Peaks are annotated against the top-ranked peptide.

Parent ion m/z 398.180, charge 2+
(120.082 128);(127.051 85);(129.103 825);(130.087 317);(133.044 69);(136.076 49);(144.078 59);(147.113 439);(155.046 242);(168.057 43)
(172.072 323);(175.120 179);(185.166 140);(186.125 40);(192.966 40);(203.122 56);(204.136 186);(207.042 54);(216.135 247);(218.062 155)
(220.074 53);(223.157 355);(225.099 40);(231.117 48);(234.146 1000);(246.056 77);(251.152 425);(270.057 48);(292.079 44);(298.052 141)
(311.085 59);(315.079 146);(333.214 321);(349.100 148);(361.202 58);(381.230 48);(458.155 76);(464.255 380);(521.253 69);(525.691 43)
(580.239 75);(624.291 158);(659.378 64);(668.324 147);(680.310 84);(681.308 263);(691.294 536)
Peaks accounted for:
147.11  y1+
234.15  y2+
333.21  y3+
464.26  y4+
624.29  y5+
681.31  y6+
172.07  b2+
129.10  y1-H2O+
130.09  y1-NH3+
216.14  y2-H2O+
155.05  b2-NH3+
315.08  b3-NH3+
144.08  a2+
203.12  int(MV-CO)
218.06  int(GC[Carbamidomethyl])
231.12  int(MV)
292.08  int(C[Carbamidomethyl]M)
349.10  int(GC[Carbamidomethyl]M)
133.04  imm C(cam)
Best candidate: NGC[Carbamidomethyl]MVSK - 0.99
Mods: carbamidomethylation on C3 | Theoretical neutral mass: 794.3415 Da | Matched intensity: 61% | Bond coverage: 6 of 6

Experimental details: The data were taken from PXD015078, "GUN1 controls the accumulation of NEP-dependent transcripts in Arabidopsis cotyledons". The sample material stems from Arabidopsis thaliana. Soluble proteins from ground 6 DAS seedlings in HEPES buffer, short SDS-PAGE, in-gel trypsin digestion; nanoLC on a 40 cm C18 column, 60 min gradient, Q Exactive HF DDA (top 30). The sample: strain: Col-0; genotype: wild type; material: seedlings (cotyledons); treatment: lincomycin; time: 6 days after sowing; extract: soluble protein fraction. The sample was digested using trypsin.